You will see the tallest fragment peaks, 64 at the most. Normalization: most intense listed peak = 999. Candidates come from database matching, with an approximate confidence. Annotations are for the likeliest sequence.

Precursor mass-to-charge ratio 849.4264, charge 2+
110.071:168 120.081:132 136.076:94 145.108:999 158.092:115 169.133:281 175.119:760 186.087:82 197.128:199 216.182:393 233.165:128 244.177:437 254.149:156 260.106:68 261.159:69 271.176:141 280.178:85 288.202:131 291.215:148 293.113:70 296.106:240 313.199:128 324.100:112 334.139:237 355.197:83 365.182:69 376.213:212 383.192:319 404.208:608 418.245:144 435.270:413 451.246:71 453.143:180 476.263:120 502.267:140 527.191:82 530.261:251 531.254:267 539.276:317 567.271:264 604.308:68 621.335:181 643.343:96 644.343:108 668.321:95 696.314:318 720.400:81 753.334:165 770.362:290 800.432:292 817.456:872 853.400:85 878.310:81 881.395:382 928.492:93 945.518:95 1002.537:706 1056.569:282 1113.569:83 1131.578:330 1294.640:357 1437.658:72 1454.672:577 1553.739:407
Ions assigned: 175.12 [y1 +R]; 288.20 [y2 +I]; 435.27 [y3 +F]; 621.34 [y5 +GE]; 720.40 [y6 +V]; 817.46 [y7 +P]; 945.52 [y8 +Q]; 1002.54 [y9 +G]; 1131.58 [y10 +E]; 1294.64 [y11 +Y]; 1454.67 [y12 +C[+57.0215]]; 244.18 [b1 +[+144.1021]-V]; 404.21 [b2 +C[+57.0215]]; 567.27 [b3 +Y]; 696.31 [b4 +E]; 753.33 [b5 +G]; 881.40 [b6 +Q]; 158.09 [y1-NH3]; 271.18 [y2-NH3]; 418.25 [y3-NH3]; 604.31 [y5-NH3]; 800.43 [y7-NH3]; 928.49 [y8-NH3]; 1113.57 [y10-H2O]; 1437.66 [y12-NH3]; 216.18 [a1]; 376.21 [a2]; 539.28 [a3]; 668.32 [a4]; 853.40 [a6]; 169.13 [int(PV-CO)]; 186.09 [int(GQ)]; 197.13 [int(PV)]; 233.17 [int(FI-CO)]; 254.15 [int(PVG)]; 261.16 [int(FI)]; 293.11 [int(YE)]; 296.11 [int(C[+57.0215]Y-CO)]; 324.10 [int(C[+57.0215]Y)]; 334.14 [int(GEF)]; 383.19 [int(PVGE)]; 453.14 [int(C[+57.0215]YE)]; 530.26 [int(PVGEF)]; 643.34 [int(PVGEFI)]; 120.08 [imm(F)]; 136.08 [imm(Y)]; 145.11 [tag ion]
First choice: [+144.1021]-VC[+57.0215]YEGQPVGEFIR (confidence 0.99)
Molecular formula: C73[13C]3H116N19[15N]O22S; Calculated mass: 1696.8365 Da; Precursor error: +1.0 ppm; Bonds covered: 11 of 12; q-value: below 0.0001; Protein: Glycerol-3-phosphate dehydrogenase [NAD(+)], cytoplasmic (Gpd1, P13707); Protein positions: 328-340; Organism: Mus musculus; Observed mass: 1696.838 Da; Stretches of unproven order: G9-E10

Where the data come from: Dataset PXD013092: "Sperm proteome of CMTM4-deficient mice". The analysed material came from Mus musculus. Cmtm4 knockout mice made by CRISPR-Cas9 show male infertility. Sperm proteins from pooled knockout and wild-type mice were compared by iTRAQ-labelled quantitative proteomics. Sample conditions: material: sperm; itraq mix: Cmtm4 knockout and wild type. Proteins were proteolysed with trypsin. Spectrometer: Q Exactive.